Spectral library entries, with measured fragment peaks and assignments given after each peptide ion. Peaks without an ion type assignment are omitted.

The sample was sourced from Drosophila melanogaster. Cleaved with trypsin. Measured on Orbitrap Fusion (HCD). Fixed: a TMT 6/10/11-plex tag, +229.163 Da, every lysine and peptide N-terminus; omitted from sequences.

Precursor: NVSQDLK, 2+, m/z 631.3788
<pre>
230.171,100 tag ion
316.220,18 a1
331.126,4 internal SQD
344.214,81 b1
376.277,40 y1
415.289,29 a2
443.284,30 b2
489.362,80 y2
502.321,3 a3
530.317,17 b3
604.391,17 y3
622.378,6 prec-H2O++
622.871,18 prec-NH3++
640.365,2 b4-H2O
658.376,10 b4
732.450,7 y4
756.377,3 b5-NH3
773.404,49 b5
819.482,23 y5
886.489,8 b6
918.552,9 y6
</pre>
ID confidence: very strong, 99%

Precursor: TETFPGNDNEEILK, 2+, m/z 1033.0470
<pre>
230.170,98 tag ion
331.217,20 b1
376.274,100 y1
384.150,23 internal PGND
460.259,50 b2
489.358,36 y2
533.311,17 a3
543.296,12 b3-H2O
561.306,61 b3
602.442,19 y3
680.379,37 a4
690.364,14 b4-H2O
708.375,62 b4
731.484,19 y4
974.569,24 y6
1091.527,16 b8
1357.711,42 y10
1463.646,12 b11
</pre>
ID confidence: very strong, 99%

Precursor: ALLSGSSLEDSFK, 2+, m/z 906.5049
<pre>
230.170,100 tag ion
273.212,16 a1
301.206,38 b1
376.275,35 y1
386.295,11 a2
414.290,45 b2
499.379,6 a3
523.343,10 y2
527.374,25 b3
610.375,43 y3
614.406,15 b4
671.428,7 b5
725.402,13 y4
758.458,8 b6
845.490,8 b7
854.444,8 y5
897.502,6 prec-H2O++
967.526,6 y6
1054.559,6 y7
1087.617,7 b9
1198.611,12 y9
1202.644,16 b10
1285.644,18 y10
1398.726,6 y11
</pre>
ID confidence: strong, 90%

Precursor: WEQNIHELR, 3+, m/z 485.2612
<pre>
158.093,11 y1-NH3
175.119,39 y1
230.170,37 tag ion
239.114,8 internal HE-CO
267.109,25 internal HE
277.656,37 y4++
288.203,63 y2
362.182,10 internal IHE-H2O
380.193,9 internal IHE
388.255,11 a1
399.235,8 y3-H2O
416.250,40 b1
417.246,52 y3
517.297,17 a2
537.278,12 y4-NH3
545.293,87 b2
554.305,100 y4
645.357,16 a3
667.389,17 y5
673.351,72 b3
759.400,24 a4
770.368,11 b4-NH3
781.433,13 y6
787.395,72 b4
872.484,7 a5
900.479,8 b5
</pre>
ID confidence: strong, 90%

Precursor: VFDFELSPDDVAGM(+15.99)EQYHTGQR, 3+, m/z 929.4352
<pre>
120.081,11 Imm-F
175.119,17 y1
213.087,13 internal PD
230.170,61 tag ion
301.244,11 a1
328.114,54 internal PDD
329.238,21 b1
360.199,18 y3
415.146,16 internal SPDD
461.247,27 y4
476.307,8 b2
591.334,69 b3
598.306,25 y5
738.403,33 b4
761.369,17 y6
839.451,17 a5
867.445,100 b5
889.428,15 y7
952.534,7 a6
980.529,38 b6
1018.470,14 y8
1039.567,7 a7
1049.550,14 b7-H2O
1067.561,36 b7
1158.528,33 y10-CH4SO
1229.566,28 y11-CH4SO
1394.667,10 b10
</pre>
ID confidence: very strong, 99%